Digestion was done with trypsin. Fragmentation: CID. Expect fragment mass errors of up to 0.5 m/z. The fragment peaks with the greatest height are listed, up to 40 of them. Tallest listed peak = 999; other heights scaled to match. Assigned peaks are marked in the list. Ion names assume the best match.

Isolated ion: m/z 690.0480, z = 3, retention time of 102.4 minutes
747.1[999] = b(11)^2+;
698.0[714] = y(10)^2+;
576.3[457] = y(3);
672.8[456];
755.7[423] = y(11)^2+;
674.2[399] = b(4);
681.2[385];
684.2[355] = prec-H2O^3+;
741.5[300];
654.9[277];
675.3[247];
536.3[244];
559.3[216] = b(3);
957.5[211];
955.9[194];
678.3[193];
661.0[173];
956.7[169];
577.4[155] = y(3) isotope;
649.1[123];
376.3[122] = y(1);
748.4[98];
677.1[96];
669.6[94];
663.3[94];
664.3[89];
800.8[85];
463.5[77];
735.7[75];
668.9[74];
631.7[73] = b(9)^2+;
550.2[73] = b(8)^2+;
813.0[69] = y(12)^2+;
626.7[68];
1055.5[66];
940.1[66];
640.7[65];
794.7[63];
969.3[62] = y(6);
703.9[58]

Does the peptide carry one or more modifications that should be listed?
Affirmative: a TMT 6/10/11-plex tag on the N-terminus and a TMT 6/10/11-plex tag on K14.

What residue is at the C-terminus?
Lysine (K).

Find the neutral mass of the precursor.
Take the m/z, subtract 1.00728, multiply what remains by 3, and you get 2067.122 Da.

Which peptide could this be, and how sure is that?
[TMT6plex]-TLDDIVGRYDDLSK[TMT6plex]
Confidence: 0.98

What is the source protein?
Dystonin (Dst, Q91ZU6), residues 4061 to 4074.

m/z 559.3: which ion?
At m/z 559.3: b(3), corresponding to the first 3 residues (TLD), charge 1+.